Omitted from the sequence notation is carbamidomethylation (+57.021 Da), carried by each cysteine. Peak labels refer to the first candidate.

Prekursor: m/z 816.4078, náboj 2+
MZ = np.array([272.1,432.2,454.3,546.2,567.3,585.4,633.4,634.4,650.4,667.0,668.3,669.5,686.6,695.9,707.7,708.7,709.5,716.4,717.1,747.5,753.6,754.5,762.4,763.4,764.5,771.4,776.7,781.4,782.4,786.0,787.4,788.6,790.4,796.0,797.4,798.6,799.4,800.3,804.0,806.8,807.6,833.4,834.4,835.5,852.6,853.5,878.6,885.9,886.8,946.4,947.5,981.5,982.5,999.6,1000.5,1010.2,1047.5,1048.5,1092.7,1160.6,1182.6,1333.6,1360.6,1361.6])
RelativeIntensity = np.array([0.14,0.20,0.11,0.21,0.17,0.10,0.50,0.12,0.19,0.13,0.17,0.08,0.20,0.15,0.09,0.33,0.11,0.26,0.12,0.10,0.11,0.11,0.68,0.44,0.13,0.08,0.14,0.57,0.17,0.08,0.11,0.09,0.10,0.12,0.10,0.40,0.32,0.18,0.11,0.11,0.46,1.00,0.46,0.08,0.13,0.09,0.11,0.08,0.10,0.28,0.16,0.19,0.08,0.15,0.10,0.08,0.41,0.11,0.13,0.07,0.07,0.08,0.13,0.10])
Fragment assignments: 272.1: y2 +PR, 432.2: y3 +C, 546.2: y4 +N, 633.4: y5 +S, 762.4: y6 +E, 833.4: y7 +A, 946.4: y8 +I, 1047.5: y9 +T, 1160.6: y10 +L, 667.0: y12++ +GD, 716.4: y13++ +V, 585.4: b6, 999.6: b10, 1360.6: b13 +SNC, 454.3: b5-H2O, 567.3: b6-H2O, 668.3: b7-H2O, 852.6: b9-H2O, 981.5: b10-H2O, 1182.6: b12-H2O, 771.4: a8, 807.6: precursor-H2O++, 634.4: y5 iso1, 669.5: b7-H2O iso1, 834.4: y7 iso1, 853.5: b9-H2O iso1, 947.5: y8 iso1, 982.5: b10-H2O iso1, 1000.5: b10 iso1, 1048.5: y9 iso1, 1361.6: b13 iso1
Best hit: SIVGDLTIAESNCPR (99%)
Calculated mass: 1630.7985 Da | Error: +1.6 ppm | Explained intensity: 56% | Bonds covered: 11 of 14 | Residues whose order the peaks leave open: S1-I2, G4-D5, P14-R15

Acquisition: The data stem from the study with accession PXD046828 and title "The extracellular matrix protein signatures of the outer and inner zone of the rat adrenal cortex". The sample comes from Rattus norvegicus. Recorded for this sample: strain: Sprague-Dawley; extract: decellularized extracellular matrix; sex: female. Peptides were produced with trypsin as the protease. Which instrument and fragmentation? LTQ Orbitrap Velos and CID. Fragment masses are of low resolution, good to about 0.5 m/z.